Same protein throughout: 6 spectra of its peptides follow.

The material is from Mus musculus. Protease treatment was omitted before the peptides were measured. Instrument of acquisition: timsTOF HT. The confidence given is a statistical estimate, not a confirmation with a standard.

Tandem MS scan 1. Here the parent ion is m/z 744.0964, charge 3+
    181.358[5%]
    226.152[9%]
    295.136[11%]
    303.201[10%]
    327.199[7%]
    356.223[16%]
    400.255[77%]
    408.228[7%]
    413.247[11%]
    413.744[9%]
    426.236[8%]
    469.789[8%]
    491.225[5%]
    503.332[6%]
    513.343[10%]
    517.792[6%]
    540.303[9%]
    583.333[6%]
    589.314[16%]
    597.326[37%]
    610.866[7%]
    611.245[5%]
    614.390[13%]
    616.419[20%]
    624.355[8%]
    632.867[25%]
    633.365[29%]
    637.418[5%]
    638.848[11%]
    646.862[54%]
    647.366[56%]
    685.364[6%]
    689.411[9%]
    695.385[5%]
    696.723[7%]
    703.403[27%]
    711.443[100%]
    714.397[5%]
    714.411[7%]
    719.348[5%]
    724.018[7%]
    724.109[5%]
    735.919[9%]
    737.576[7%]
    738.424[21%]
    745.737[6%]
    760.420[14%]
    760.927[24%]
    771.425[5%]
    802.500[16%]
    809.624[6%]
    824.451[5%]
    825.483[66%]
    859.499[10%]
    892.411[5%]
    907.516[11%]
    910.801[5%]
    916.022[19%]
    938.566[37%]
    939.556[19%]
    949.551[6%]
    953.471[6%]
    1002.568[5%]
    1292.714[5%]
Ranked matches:
- KVKFIWYNNVINPTLPKVG: 99%
Fragment assignments: 303.201 is y3 | 356.223 is y7^2 | 400.255 is y4 | 413.247 is y8^2 | 426.236 is int INPT | 469.789 is y9^2 | 491.225 is int YNNV | 503.332 is b4 | 513.343 is y5 | 540.303 is b8^2 | 597.326 is b9^2 | 614.390 is y6 | 616.419 is b5 | 624.355 is y12-H2O^2 | 633.365 is y12^2 | 646.862 is b10^2 | 647.366 is b10^2 isotope | 703.403 is b11^2 | 711.443 is y7 | 738.424 is parent-NH3^3 | 760.420 is b12^2 | 760.927 is b12^2 isotope | 802.500 is b6 | 825.483 is y8 | 907.516 is b15-NH3^2 | 916.022 is b15^2 | 938.566 is y9 | 1292.714 is b10

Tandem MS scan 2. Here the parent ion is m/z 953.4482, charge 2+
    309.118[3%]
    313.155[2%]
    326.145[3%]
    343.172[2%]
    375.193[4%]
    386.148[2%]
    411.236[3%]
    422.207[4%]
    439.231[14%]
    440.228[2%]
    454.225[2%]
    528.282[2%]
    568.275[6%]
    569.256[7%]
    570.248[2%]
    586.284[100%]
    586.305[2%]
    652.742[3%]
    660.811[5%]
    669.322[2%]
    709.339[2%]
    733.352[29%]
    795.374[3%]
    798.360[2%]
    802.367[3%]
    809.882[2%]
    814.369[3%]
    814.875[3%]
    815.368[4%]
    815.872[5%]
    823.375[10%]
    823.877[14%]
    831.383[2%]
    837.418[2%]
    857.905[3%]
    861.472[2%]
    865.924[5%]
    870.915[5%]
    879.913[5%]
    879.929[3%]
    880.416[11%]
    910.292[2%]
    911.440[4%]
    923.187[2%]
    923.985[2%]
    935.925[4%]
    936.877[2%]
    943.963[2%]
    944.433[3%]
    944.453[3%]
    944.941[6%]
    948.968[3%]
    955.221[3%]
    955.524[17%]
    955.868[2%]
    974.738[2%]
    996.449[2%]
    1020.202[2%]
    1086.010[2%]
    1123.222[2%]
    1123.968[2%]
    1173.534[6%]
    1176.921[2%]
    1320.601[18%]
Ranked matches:
- GMSQTVGHLDFFPNGGIE: 99%
Fragment assignments: 326.145 is int PNGG | 375.193 is y4 | 386.148 is b4-H2O | 439.231 is int PNGGI | 568.275 is y6-H2O | 569.256 is y6-NH3 | 586.284 is y6 | 660.811 is b12^2 | 709.339 is b13^2 | 733.352 is y7 | 798.360 is b8 | 814.369 is b16-H2O^2 | 814.875 is b16-NH3^2 | 823.375 is b16^2 | 823.877 is b16^2 isotope | 870.915 is b17-H2O^2 | 879.913 is b17^2 | 880.416 is y8 | 911.440 is b9 | 944.433 is parent-H2O^2 | 944.941 is parent-NH3^2 | 1173.534 is b11 | 1320.601 is b12

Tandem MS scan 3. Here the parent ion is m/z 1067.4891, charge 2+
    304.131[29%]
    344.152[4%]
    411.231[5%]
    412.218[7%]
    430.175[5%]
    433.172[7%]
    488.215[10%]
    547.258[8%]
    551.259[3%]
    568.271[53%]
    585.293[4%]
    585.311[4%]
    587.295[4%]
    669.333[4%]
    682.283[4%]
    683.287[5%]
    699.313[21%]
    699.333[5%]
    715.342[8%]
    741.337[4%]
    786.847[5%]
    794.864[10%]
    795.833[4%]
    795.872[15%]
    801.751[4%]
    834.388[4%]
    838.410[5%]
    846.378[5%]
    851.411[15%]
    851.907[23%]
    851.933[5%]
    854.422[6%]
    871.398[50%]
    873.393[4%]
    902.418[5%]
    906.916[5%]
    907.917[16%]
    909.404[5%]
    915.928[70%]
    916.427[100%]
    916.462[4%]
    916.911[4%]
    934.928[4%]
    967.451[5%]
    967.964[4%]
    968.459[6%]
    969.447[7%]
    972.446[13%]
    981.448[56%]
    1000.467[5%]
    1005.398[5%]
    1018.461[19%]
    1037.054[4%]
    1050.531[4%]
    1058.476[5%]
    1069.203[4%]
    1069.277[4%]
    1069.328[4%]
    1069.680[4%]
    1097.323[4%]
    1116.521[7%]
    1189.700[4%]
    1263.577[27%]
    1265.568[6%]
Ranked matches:
- MSQTVGHLDFFPNGGIEMPG: 99%
Fragment assignments: 304.131 is y3 | 430.175 is b4-H2O | 433.172 is y4 | 547.258 is b5 | 568.271 is int PNGGIE | 741.337 is b7 | 794.864 is b15^2 | 851.411 is b16^2 | 851.907 is b16^2 isotope | 854.422 is b8 | 871.398 is y9 | 906.916 is b17-H2O^2 | 915.928 is b17^2 | 916.427 is b17^2 isotope | 969.447 is b9 | 972.446 is b18-H2O^2 | 981.448 is b18^2 | 1000.467 is y10-H2O | 1018.461 is y10 | 1058.476 is parent-H2O^2 | 1116.521 is b10 | 1263.577 is b11

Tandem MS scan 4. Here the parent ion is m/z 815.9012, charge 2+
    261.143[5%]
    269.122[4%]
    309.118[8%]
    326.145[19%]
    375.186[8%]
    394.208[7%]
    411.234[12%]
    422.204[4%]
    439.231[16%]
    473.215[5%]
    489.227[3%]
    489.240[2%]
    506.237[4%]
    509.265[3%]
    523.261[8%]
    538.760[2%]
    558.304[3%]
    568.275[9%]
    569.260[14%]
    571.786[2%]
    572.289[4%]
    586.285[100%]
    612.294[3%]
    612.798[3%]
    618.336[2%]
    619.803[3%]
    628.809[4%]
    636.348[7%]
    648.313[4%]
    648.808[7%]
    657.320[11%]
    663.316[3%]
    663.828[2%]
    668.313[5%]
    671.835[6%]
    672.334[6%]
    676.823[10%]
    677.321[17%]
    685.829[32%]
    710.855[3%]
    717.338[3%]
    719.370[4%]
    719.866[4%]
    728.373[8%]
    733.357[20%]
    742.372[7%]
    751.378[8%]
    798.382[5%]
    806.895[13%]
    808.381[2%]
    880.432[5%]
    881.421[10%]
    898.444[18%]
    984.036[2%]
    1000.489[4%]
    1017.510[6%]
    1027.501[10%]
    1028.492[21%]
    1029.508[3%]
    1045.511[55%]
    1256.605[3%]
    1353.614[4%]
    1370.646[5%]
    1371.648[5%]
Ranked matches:
- QTVGHLDFFPNGGIE: 99%
Fragment assignments: 261.143 is y2 | 326.145 is int PNGG | 375.186 is y4 | 439.231 is int PNGGI | 489.227 is y5 | 506.237 is b5-NH3 | 523.261 is b5 | 568.275 is y6-H2O | 569.260 is y6-NH3 | 571.786 is b10^2 | 586.285 is y6 | 618.336 is b6-H2O | 619.803 is b11-H2O^2 | 628.809 is b11^2 | 636.348 is b6 | 648.313 is b12-H2O^2 | 648.808 is b12-NH3^2 | 657.320 is b12^2 | 676.823 is b13-H2O^2 | 677.321 is b13-NH3^2 | 685.829 is b13^2 | 733.357 is y7 | 742.372 is b14^2 | 751.378 is b7 | 806.895 is parent-H2O^2 | 880.432 is y8 | 881.421 is b8-NH3 | 898.444 is b8 | 1017.510 is a9 | 1027.501 is b9-H2O | 1028.492 is b9-NH3 | 1045.511 is b9 | 1256.605 is b11 | 1353.614 is b13-NH3 | 1370.646 is b13 | 1371.648 is b13 isotope

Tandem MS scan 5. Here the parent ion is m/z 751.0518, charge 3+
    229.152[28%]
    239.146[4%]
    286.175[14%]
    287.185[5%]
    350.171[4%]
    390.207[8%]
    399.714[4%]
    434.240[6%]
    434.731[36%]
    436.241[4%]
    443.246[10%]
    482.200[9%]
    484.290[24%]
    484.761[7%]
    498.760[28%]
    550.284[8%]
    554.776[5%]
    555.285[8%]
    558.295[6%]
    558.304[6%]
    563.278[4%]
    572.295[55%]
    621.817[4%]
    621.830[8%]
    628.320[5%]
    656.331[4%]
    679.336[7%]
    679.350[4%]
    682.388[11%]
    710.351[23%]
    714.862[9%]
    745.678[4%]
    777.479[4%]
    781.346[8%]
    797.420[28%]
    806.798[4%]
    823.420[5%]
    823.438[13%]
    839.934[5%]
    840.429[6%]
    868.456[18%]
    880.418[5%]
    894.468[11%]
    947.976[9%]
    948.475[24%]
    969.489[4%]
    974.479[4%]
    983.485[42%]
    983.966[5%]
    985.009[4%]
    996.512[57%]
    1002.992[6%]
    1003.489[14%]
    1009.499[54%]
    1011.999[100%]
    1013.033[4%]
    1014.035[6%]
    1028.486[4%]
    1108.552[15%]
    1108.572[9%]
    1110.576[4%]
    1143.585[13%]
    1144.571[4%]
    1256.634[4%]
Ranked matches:
- VRLDPTDAQFVDAIHTDAGPI: 99%
Fragment assignments: 229.152 is y2 | 286.175 is y3 | 390.207 is b7-H2O^2 | 434.731 is b8^2 | 484.290 is b4 | 498.760 is b9^2 | 555.285 is y6-H2O | 572.295 is b10^2 | 621.830 is b11^2 | 628.320 is y12^2 | 679.336 is b12^2 | 682.388 is b6 | 710.351 is y7 | 714.862 is b13^2 | 797.420 is b7 | 823.438 is y8 | 839.934 is b15^2 | 840.429 is b15^2 isotope | 868.456 is b8 | 894.468 is y9 | 947.976 is b17^2 | 974.479 is b18-H2O^2 | 983.485 is b18^2 | 996.512 is b9 | 1002.992 is b19-H2O^2 | 1003.489 is b19-NH3^2 | 1009.499 is y10 | 1011.999 is b19^2 | 1108.572 is y11 | 1143.585 is b10

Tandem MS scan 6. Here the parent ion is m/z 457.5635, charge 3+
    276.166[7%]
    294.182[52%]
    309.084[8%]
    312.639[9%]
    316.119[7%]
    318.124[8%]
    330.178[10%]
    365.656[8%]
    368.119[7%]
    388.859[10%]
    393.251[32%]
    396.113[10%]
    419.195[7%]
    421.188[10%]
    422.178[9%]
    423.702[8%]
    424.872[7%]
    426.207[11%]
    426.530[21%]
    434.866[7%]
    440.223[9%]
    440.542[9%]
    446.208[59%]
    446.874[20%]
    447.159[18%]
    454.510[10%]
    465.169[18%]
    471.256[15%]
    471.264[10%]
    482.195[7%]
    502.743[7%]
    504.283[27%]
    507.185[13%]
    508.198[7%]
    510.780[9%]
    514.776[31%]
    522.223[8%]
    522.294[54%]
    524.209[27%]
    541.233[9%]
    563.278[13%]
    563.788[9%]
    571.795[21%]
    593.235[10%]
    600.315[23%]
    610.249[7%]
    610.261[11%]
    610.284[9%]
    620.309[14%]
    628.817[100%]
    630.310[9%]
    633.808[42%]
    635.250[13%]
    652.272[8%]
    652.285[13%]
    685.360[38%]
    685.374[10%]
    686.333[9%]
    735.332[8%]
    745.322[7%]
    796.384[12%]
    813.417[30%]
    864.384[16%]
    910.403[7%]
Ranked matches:
- NGGNSKQYEVFK: 99%
Fragment assignments: 294.182 is y2 | 330.178 is int NSK | 393.251 is y3 | 471.256 is y7^2 | 504.283 is y4-H2O | 514.776 is y8^2 | 522.294 is y4 | 541.233 is b6-NH3 | 563.278 is y9-NH3^2 | 571.795 is y9^2 | 600.315 is y10^2 | 620.309 is y11-NH3^2 | 628.817 is y11^2 | 685.360 is y5 | 686.333 is b7 | 796.384 is y6-NH3 | 813.417 is y6

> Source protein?
Pancreatic triacylglycerol lipase (Pnlip, Q6P8U6).

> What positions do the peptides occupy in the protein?
VRLDPTDAQFVDAIHTDAGPI (206-226), GMSQTVGHLDFFPNGGIE (233-250), MSQTVGHLDFFPNGGIEMPG (234-253), QTVGHLDFFPNGGIE (236-250), NGGNSKQYEVFK (379-390), KVKFIWYNNVINPTLPKVG (414-432).

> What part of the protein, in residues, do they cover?
They account for 73 of the protein's 465 residues (16%).